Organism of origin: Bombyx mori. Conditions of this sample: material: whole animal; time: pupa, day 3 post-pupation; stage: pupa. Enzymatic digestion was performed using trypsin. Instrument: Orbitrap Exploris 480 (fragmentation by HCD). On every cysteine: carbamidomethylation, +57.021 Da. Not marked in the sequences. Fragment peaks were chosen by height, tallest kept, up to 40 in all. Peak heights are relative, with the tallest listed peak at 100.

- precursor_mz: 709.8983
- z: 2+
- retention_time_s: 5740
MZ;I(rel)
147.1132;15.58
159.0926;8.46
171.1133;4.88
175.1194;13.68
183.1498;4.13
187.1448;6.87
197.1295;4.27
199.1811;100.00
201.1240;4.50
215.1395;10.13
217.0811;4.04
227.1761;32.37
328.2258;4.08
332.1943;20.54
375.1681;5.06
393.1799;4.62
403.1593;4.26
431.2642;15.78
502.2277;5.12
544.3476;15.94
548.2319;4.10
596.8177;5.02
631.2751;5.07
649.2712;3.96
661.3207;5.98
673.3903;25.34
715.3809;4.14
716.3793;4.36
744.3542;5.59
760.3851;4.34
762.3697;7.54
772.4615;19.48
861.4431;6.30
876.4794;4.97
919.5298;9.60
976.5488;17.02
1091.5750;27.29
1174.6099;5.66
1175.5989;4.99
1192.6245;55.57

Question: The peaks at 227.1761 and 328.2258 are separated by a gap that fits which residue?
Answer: For a gap of 101.0497, the match is threonine (T), with residue mass 101.0477.

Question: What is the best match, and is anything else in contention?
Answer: IITN(+0.98)GFVELVGQK
Confidence: near certain, 99%

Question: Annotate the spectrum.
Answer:
147.11	y1
332.19	y3
431.26	y4
544.35	y5
673.39	y6
772.46	y7
919.53	y8
976.55	y9
1091.58	y10
1192.62	y11
596.82	y11^2+
227.18	b2
328.23	b3
1174.61	y11-H2O
1175.60	y11-NH3
199.18	a2
187.14	int(IT-CO)
197.13	int(IT-H2O)
215.14	int(IT)
217.08	int(TN(+0.98))

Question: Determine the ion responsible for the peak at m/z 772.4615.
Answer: The peak at m/z 772.4615 is y7: the last 7 residues (VELVGQK), charge 1+.

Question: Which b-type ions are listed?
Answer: b2 and b3.

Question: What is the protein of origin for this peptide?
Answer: Isoleucine--tRNA ligase, cytoplasmic (A0A8R2ANA7), residues 952 to 964.